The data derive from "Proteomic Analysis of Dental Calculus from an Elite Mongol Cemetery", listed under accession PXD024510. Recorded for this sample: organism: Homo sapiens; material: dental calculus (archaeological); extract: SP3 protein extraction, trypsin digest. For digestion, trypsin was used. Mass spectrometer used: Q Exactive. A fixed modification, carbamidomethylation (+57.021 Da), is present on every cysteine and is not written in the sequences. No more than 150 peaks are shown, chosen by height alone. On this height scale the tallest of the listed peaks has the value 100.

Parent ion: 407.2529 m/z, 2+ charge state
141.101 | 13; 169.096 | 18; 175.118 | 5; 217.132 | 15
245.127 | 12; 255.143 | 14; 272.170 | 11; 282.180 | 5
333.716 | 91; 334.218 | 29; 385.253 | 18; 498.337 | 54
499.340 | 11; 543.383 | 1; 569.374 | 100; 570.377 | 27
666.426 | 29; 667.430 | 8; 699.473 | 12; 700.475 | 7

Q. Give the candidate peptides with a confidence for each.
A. FPALLPR
Match confidence: 0.99
Competing matches: nothing close

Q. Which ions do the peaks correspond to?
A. 141.101 = int(PA-CO); 169.096 = int(PA); 175.118 = y(1); 217.132 = a(2); 245.127 = b(2); 255.143 = y(2)-NH3; 272.170 = y(2); 282.180 = int(PAL); 333.716 = y(6)^2; 334.218 = y(6)^2 iso1; 385.253 = y(3); 498.337 = y(4); 499.340 = y(4) iso1; 569.374 = y(5); 570.377 = y(5) iso1; 666.426 = y(6); 667.430 = y(6) iso1

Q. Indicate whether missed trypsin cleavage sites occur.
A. It has none.

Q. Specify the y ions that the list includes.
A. y1, y2, y3, y4, y5 and y6.

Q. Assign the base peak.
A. At m/z 569.374: y(5), corresponding to the last 5 residues (ALLPR), charge 1+.